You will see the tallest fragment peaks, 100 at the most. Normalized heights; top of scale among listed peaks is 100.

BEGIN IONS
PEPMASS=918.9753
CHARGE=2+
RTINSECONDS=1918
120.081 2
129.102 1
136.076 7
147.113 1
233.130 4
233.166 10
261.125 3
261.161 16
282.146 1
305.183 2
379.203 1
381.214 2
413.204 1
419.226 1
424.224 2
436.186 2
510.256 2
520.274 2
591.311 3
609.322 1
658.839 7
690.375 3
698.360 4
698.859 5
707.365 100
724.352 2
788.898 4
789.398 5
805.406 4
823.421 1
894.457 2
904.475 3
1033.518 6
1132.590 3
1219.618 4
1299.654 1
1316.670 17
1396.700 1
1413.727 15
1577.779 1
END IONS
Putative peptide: IFYPPSVEVDVATNGTK
Reliability: 99%
Mods: none | Formula: C84H129N19O27 | Calculated monoisotopic mass: 1835.9305 Da | Mass error: +3.0 ppm | Intensity explained: 96% | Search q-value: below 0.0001 | Taxon: Cellulophaga lytica | Observed mass: 1835.936 Da | Order not shown by the fragments: I1-F2, G15-T16
Fragment ions: 120.081 imm F, 129.102 y1-H2O, 136.076 imm Y, 147.113 y1, 233.130 int(YP-CO), 233.166 a2, 261.125 int(YP), 261.161 b2, 282.146 int(PPS), 305.183 y3, 381.214 int(PPSV), 413.204 int(PSVE), 419.226 y4, 424.224 b3, 510.256 int(PPSVE), 520.274 y5, 591.311 y6, 609.322 int(PPSVEV), 658.839 y13++, 690.375 y7, 698.360 y14-H2O++, 698.859 y14-NH3++, 707.365 y14++, 788.898 y15++, 789.398 y15++ iso1, 805.406 y8, 904.475 y9, 1033.518 y10, 1132.590 y11, 1219.618 y12, 1299.654 b12-H2O, 1316.670 y13, 1396.700 y14-NH3, 1413.727 y14

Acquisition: Species listed for the study: Cellulophaga lytica and Pseudosulfitobacter pseudonitzschiae. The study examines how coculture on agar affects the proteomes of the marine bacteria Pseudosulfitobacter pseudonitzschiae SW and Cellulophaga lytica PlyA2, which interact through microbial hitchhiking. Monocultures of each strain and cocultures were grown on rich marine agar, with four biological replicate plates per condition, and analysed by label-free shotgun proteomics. Recorded for this sample: material: cells from agar colonies; medium: RMAR agar (1.2% agar). The proteins had been digested by trypsin. Run on Orbitrap Exploris 480, fragmented with HCD.